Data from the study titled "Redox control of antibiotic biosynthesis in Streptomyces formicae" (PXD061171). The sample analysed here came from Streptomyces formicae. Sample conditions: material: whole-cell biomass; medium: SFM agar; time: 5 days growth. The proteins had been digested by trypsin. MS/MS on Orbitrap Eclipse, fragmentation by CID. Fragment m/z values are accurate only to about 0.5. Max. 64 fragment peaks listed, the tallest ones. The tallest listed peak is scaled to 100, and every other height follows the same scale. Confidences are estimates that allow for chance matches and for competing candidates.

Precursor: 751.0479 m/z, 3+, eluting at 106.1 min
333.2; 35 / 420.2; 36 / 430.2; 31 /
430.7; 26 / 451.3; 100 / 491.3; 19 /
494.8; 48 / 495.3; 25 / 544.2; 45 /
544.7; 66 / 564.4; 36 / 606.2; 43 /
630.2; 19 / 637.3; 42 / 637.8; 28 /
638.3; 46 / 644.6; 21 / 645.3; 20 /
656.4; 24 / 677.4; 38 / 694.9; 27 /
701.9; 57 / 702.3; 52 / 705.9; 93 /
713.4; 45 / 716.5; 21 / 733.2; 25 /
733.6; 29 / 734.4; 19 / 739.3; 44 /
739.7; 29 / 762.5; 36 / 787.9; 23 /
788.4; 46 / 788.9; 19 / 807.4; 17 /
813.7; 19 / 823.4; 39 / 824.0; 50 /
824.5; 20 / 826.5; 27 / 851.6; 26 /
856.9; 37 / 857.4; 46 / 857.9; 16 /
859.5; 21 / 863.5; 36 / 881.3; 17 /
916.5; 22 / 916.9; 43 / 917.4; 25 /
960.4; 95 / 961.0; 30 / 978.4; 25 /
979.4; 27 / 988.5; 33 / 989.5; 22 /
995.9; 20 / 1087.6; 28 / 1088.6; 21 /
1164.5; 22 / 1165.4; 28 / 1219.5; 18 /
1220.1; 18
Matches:
- [TMTpro]-EQLLAEVWDWADASGTR (0.99)
Mods: a TMTpro tag on the N-terminus
Precursor error: -1.0 ppm
Intensity explained: 30%
Cleavages seen: 9 of 16
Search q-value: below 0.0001
Measured neutral mass: 2250.122 Da
Annotated peaks: y3 at 333.2 | y4 at 420.2 | y5 at 491.3 | y6 at 606.2 | b8(2+) at 637.3 | y7 at 677.4 | b9(2+) at 694.9 | b10(2+) at 787.9 | b11(2+) at 823.4 | b5 at 859.5 | y8 at 863.5 | b12(2+) at 881.3 | b13(2+) at 916.9 | b14(2+) at 960.4 | y9 at 978.4 | b6 or b15(2+) at 988.5 | b7 at 1087.6 | b7 iso1 at 1088.6 | y10 at 1164.5